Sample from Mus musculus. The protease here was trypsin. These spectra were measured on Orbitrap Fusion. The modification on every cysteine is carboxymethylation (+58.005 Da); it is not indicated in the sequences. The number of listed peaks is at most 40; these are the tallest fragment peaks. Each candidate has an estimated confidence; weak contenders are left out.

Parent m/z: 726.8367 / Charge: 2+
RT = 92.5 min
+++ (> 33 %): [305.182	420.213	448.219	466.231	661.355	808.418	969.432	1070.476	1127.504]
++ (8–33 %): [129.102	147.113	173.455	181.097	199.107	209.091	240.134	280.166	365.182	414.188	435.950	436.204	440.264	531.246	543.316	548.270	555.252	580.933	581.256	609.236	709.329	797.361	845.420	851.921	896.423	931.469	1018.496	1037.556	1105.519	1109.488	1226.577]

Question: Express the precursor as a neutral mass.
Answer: Taking the proton mass 1.00728 off the m/z and then multiplying by 2 gives 1451.659 Da.

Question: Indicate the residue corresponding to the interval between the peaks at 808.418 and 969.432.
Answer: Taking the difference yields 161.014, in agreement with cysteine (C) with carboxymethylation, residue mass 161.015.

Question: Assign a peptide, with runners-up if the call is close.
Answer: EPVGTCFLQDGTK (0.99)

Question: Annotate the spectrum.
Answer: {"y1": 147.113, "y3": 305.182, "y4": 420.213, "y5": 548.270, "y6": 661.355, "y7": 808.418, "y8": 969.432, "y9": 1070.476, "y10": 1127.504, "y11": 1226.577, "y1-H2O": 129.102, "y5-NH3": 531.246, "y10-H2O": 1109.488, "y10-H2O 2+": 555.252, "b2-H2O": 209.091, "b4-H2O": 365.182, "b5-H2O": 466.231, "a2": 199.107}

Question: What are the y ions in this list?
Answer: y1, y3, y4, y5, y6, y7, y8, y9, y10 and y11.

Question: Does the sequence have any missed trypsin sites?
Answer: None were missed.

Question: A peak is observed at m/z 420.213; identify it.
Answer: mz=420.213; ion=y4; description=the last 4 residues (DGTK), charge 1+